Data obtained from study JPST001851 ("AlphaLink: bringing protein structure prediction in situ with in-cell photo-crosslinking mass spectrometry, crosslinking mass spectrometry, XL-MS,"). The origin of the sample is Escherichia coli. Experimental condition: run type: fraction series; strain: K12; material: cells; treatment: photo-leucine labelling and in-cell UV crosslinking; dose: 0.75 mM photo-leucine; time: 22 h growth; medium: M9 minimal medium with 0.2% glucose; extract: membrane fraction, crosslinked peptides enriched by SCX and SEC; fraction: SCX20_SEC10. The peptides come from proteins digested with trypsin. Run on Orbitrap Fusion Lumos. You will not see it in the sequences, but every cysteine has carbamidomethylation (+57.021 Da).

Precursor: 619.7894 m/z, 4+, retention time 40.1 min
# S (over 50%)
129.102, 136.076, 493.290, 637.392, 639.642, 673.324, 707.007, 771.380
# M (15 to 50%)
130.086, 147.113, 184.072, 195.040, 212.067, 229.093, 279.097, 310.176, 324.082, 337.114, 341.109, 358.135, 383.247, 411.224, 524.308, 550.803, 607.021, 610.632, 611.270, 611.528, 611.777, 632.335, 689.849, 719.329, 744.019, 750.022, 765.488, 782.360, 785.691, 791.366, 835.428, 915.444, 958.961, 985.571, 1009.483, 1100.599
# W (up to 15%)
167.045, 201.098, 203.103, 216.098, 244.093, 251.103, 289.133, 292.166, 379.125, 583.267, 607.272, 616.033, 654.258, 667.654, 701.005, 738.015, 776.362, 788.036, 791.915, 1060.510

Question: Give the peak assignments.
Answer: 147.11 -> y1 | 310.18 -> y2 | 411.22 -> y3 | 524.31 -> y4 | 637.39 -> y5 | 765.49 -> y6 | 383.25 -> y6++ | 985.57 -> y8 | 493.29 -> y8++ | 1100.60 -> y9 | 550.80 -> y9++ | 632.34 -> y10++ | 689.85 -> y11++ | 771.38 -> y12++ | 835.43 -> y13++ | 915.44 -> y14++ | 610.63 -> y14+++ | 958.96 -> y15++ | 639.64 -> y15+++ | 1009.48 -> y16++ | 673.32 -> y16+++ | 707.01 -> y17+++ | 750.02 -> y18+++ | 788.04 -> y19+++ | 229.09 -> b2 | 358.14 -> b3 | 129.10 -> y1-H2O | 130.09 -> y1-NH3 | 292.17 -> y2-H2O | 212.07 -> b2-NH3 | 341.11 -> b3-NH3 | 201.10 -> a2 | 203.10 -> internal TT | 216.10 -> internal NE-CO | 244.09 -> internal NE | 251.10 -> internal YD-CO | 279.10 -> internal YD | 289.13 -> internal CK | 136.08 -> imm. Y

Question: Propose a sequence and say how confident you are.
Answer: NNETTSCKYDYDGYKILTYK (very strong)